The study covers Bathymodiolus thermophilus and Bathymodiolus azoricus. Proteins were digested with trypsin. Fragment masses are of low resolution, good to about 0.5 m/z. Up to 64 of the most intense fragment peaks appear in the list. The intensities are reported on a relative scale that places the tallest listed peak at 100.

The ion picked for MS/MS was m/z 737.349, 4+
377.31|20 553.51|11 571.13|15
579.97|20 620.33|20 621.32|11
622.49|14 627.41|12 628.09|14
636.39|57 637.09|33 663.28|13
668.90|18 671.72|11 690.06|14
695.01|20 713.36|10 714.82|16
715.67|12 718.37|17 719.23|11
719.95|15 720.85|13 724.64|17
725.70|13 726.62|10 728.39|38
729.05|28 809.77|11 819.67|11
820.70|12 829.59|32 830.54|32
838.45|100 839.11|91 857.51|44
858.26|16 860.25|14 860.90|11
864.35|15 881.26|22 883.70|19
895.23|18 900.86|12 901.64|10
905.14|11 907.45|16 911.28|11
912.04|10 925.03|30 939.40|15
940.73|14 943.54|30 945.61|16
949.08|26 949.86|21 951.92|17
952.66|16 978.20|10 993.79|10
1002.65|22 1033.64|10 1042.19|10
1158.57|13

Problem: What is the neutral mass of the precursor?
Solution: 2945.367 Da, calculated as (m/z − 1.00728) × 4.

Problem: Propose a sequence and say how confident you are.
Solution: IDMNKEIVTNIPLHFMGEEDNEAMR
Conf.: high

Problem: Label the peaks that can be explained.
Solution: y(3)+ = 377.31, b(10)++ = 579.97, y(5)+ = 620.33, b(11)++ = 636.39, b(6)-H2O+ = 713.36, y(14)-H2O++ = 829.59, y(14)++ = 838.45, y(7)+ = 864.35, b(15)++ = 883.70, y(15)++ = 895.23, b(24)+++ = 925.03, b(8)+ = 943.54, b(16)++ = 949.08, y(16)++ = 951.92, y(17)++ = 1002.65, b(18)++ = 1042.19, b(10)+ = 1158.57